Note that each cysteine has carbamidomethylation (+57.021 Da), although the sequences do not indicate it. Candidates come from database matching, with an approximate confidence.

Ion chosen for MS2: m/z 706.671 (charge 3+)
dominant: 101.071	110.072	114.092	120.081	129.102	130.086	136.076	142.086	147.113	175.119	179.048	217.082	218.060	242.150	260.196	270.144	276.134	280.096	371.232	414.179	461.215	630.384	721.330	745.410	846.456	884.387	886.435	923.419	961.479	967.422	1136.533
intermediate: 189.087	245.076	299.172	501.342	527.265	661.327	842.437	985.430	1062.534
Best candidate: [Acetyl]-VQAQHDYTATDTDELQLK
Match confidence: 99%
Monoisotopic mass: 2116.9913 Da | Matched intensity: 64% | Cleavages seen: 13 of 17 | Protein match: Myc box-dependent-interacting protein 1 (BIN1, O00499) | Position in protein: 525-542 | Precursor neutral mass: 2116.991 Da
Assignments: 101.071 = immonium Q, 110.072 = immonium H, 114.092 = a1, 129.102 = y1-H2O, 130.086 = y1-NH3, 136.076 = immonium Y, 142.086 = b1, 147.113 = y1, 189.087 = int(TD-CO), 217.082 = int(TD), 242.150 = a2, 245.076 = int(DE), 260.196 = y2, 270.144 = b2, 371.232 = y3-NH3, 501.342 = y4, 630.384 = y5, 721.330 = b6, 745.410 = y6, 846.456 = y7, 884.387 = b7, 961.479 = y8, 967.422 = b8-H2O, 985.430 = b8, 1062.534 = y9

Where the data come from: Species: Homo sapiens. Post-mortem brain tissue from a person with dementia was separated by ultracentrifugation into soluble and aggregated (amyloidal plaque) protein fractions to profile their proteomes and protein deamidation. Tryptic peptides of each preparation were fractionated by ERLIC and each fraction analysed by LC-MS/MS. Protein cleavage by trypsin. Fragmentation mode: HCD.